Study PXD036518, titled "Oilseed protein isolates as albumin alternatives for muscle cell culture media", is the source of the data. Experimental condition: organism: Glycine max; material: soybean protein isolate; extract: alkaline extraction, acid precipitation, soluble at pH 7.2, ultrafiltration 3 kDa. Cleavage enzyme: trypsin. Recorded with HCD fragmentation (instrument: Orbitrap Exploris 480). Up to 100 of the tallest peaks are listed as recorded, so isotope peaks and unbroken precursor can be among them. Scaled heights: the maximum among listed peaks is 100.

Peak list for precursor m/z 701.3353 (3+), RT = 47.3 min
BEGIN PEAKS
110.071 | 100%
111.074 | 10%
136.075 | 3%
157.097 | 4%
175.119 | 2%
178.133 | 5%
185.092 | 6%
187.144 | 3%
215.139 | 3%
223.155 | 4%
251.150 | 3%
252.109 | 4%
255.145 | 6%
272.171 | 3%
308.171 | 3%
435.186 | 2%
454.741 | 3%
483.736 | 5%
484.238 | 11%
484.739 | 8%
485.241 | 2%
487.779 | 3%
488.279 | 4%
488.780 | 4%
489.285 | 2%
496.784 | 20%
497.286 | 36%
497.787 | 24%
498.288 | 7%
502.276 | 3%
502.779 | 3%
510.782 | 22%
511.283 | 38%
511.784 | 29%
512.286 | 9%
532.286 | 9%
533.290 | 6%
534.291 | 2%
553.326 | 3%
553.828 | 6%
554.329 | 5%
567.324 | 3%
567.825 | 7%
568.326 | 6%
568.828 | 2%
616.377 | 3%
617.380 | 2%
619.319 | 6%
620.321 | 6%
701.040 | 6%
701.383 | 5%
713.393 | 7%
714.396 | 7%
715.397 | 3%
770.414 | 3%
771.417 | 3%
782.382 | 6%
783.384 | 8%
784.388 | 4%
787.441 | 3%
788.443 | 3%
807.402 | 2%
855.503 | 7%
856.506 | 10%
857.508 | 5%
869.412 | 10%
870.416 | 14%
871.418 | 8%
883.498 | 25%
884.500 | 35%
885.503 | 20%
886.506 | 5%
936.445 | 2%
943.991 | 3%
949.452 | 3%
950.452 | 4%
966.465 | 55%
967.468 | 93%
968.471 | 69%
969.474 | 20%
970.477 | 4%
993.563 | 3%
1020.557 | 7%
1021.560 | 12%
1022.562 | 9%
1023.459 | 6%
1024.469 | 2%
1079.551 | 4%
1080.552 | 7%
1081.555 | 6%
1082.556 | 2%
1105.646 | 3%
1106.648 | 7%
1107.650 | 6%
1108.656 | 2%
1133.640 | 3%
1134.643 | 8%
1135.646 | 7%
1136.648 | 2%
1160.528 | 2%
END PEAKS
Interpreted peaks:
| m/z | ion |
|---|---|
| 110.071 | imm. H |
| 111.074 | imm. H 13C |
| 869.412 | y14++ |
| 1023.459 | y8 |
| 252.109 | b2 |
| 1024.469 | y8 13C |
| 175.119 | y1 |
| 936.445 | y7 |
| 807.402 | y6 |
| 1160.528 | y9 |
Peptide matches:
1. HNILETSFHSEFEEINR (55%)
Neutral mass: 2100.984 Da